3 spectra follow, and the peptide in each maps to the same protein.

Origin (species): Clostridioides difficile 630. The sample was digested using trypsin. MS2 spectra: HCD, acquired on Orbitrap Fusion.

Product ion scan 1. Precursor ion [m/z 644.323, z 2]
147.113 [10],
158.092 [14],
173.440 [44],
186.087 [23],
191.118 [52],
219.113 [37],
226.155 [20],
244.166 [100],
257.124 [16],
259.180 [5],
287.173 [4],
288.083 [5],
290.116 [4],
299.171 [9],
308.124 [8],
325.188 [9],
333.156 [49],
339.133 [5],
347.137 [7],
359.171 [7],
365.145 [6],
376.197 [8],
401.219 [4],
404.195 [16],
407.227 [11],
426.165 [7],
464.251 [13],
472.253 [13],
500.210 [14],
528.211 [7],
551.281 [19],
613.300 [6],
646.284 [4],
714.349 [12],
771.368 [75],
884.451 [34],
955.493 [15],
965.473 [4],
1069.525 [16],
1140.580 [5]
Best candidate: FANALGYSGYPK
Est. probability: 99%
Lower-ranked matches: nothing close
Peaks accounted for: 147.11 [y1] | 158.09 [internal AN-CO] | 186.09 [internal AN] | 191.12 [a2] | 219.11 [b2] | 226.16 [y2-H2O] | 244.17 [y2] | 257.12 [internal ANA] | 290.12 [internal GYS-H2O] | 299.17 [internal NAL] | 308.12 [internal GYS] | 333.16 [b3] | 365.15 [internal GYSG] | 376.20 [a4] | 404.20 [b4] | 407.23 [y3] | 464.25 [y4] | 551.28 [y5] | 714.35 [y6] | 771.37 [y7] | 884.45 [y8] | 955.49 [y9] | 1069.53 [y10] | 1140.58 [y11]

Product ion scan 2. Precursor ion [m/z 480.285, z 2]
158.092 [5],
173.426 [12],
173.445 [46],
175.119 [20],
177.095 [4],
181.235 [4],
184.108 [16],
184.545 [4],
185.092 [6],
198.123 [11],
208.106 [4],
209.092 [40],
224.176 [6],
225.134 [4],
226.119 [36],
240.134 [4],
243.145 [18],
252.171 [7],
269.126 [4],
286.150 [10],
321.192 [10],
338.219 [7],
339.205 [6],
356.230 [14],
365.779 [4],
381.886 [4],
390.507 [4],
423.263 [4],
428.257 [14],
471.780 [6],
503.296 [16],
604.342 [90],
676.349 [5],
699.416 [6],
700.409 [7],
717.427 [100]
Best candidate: NKLTTVQR
Est. probability: 99%
Lower-ranked matches: nothing close
Peaks accounted for: 158.09 [y1-NH3] | 175.12 [y1] | 225.13 [b2-H2O] | 226.12 [b2-NH3] | 243.15 [b2] | 286.15 [y2-NH3] | 338.22 [b3-H2O] | 339.21 [b3-NH3] | 356.23 [b3] | 423.26 [y7(2+)] | 503.30 [y4] | 604.34 [y5] | 699.42 [y6-H2O] | 717.43 [y6]

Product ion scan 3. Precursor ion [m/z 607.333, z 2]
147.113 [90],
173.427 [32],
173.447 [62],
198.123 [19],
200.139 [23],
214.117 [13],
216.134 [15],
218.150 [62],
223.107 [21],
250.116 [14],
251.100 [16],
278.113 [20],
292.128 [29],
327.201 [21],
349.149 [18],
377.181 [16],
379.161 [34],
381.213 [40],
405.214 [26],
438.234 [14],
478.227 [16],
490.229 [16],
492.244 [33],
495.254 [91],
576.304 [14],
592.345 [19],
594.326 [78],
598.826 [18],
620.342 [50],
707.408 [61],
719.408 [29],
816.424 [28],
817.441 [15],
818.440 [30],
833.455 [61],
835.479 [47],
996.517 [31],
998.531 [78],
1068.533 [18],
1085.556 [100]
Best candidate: KSYQIVNYAK
Est. probability: 99%
Lower-ranked matches: nothing close
Peaks accounted for: 147.11 [y1] | 198.12 [b2-H2O] | 200.14 [y2-H2O] | 214.12 [internal VN] | 216.13 [b2] | 218.15 [y2] | 223.11 [internal SY-CO] | 251.10 [internal SY] | 278.11 [internal NY] | 292.13 [internal YQ] | 327.20 [internal IVN] | 349.15 [internal NYA] | 377.18 [internal VNY] | 379.16 [internal SYQ] | 381.21 [y3] | 405.21 [internal YQI] | 478.23 [y4-NH3] | 490.23 [b4-NH3] | 492.24 [internal SYQI] | 495.25 [y4] | 592.35 [a5] | 594.33 [y5] | 598.83 [prec-NH3(2+)] | 620.34 [b5] | 707.41 [y6] | 719.41 [b6] | 816.42 [b7-NH3] | 818.44 [y7-NH3] | 833.46 [b7] | 996.52 [b8] | 998.53 [y8] | 1068.53 [y9-NH3] | 1085.56 [y9]

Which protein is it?
Transcriptional regulator, RpiR family (CD630_20480, Q188B6).

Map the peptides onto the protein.
FANALGYSGYPK (64-75), NKLTTVQR (86-93), KSYQIVNYAK (203-212).

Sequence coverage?
The peptides include 30 of the 290 residues of the protein (10%).